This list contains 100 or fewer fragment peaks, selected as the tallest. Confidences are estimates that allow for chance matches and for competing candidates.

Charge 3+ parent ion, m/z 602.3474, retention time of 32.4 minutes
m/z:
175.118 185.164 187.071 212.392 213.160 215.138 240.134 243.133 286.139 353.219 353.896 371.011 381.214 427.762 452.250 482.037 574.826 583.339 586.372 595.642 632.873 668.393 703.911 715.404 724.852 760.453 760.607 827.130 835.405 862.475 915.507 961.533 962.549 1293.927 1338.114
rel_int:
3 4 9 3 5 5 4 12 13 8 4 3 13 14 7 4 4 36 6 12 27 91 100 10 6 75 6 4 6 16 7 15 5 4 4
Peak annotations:
ion	m/z
y1+ +R	175.12
y7++	427.76
y10++ +PVD	583.34
y11++ +V	632.87
y12++ +A	668.39
y13++ +A	703.91
y14++ +L	760.45
b2+ +EG	187.07
b3+ +V	286.14
y10-NH3++	574.83
b4-H2O+	381.21
b5-H2O+	452.25
VL-CO internal	185.16
VL internal	213.16
Shortlist:
1. EGVLAAVPVDAREPIIR (confident, 99%)
Modifications: none | Elemental formula: C80H137N23O24 | Monoisotopic mass: 1804.0207 Da | Intensity explained: 74% | Bonds covered: 8 of 16 | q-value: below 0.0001 | From protein: Magnesium transporter MgtE (FEAC_05550, A0A0D8FXD7) | Protein positions: 258-274 | Residues whose order the peaks leave open: E1-G2, P8-D10, A11-I16

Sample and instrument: The sample material stems from Ferrimicrobium acidiphilum DSM 19497. Enzyme used for proteolysis: trypsin. Measured on Orbitrap Fusion (HCD).